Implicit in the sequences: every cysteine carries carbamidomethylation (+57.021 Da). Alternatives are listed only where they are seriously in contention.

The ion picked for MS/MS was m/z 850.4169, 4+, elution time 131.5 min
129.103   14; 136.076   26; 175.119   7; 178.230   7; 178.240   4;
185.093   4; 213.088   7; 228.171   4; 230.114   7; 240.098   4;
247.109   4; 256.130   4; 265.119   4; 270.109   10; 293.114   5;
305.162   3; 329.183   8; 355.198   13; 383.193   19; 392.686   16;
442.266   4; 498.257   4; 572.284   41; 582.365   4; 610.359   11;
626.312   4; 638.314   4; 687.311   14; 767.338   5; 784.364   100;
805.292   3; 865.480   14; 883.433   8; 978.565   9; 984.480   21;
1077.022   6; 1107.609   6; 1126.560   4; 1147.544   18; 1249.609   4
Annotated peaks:
- 784.364: y6
- 572.284: y4
- 136.076: imm(Y)
- 984.480: y8
- 383.193: PDGL internal
- 1147.544: y9
- 392.686: y6 2+
- 865.480: b9
- 687.311: y5
- 355.198: GLPS internal
- 610.359: b6
- 270.109: PDG internal
- 978.565: b10
- 883.433: y7
- 213.088: PD internal
- 175.119: y1
- 1077.022: b19 2+
- 1107.609: b11
- 767.338: y6-NH3
- 185.093: PS internal
- 228.171: b2
- 247.109: YT-H2O internal
- 1126.560: b20 2+
- 582.365: a6
- 256.130: PSA internal
- 498.257: PSALE internal
- 626.312: PSALEQ internal
- 265.119: YT internal
- 1249.609: b22-H2O 2+
- 305.162: y2-NH3
Leading candidate: KVPDGLPSALEQLYM[Oxidation]EHNNVYTVPDSYFR, probable
PTMs: oxidation on M15
Formula: C153H228N38O48S
Calculated mass: 3397.6289 Da
Backbone bonds with an ion: 13 of 28
Observed mass: 3397.638 Da
Order taken from the database: K1-V2, P3-L6, P7-A9, Q12-N19, S26-F28

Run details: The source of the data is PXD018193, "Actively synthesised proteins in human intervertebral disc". The sample derives from Homo sapiens. Recorded for this sample: material: nucleus pulposus; treatment: ex vivo explant culture with heavy arginine and lysine in hypoxia (1% oxygen); time: 7 days; medium: arginine- and lysine-free alpha-MEM with 10% dialysed FBS, Arg6 and Lys4. Cleaved with trypsin. Acquisition details: instrument Orbitrap Fusion Lumos, fragmentation HCD.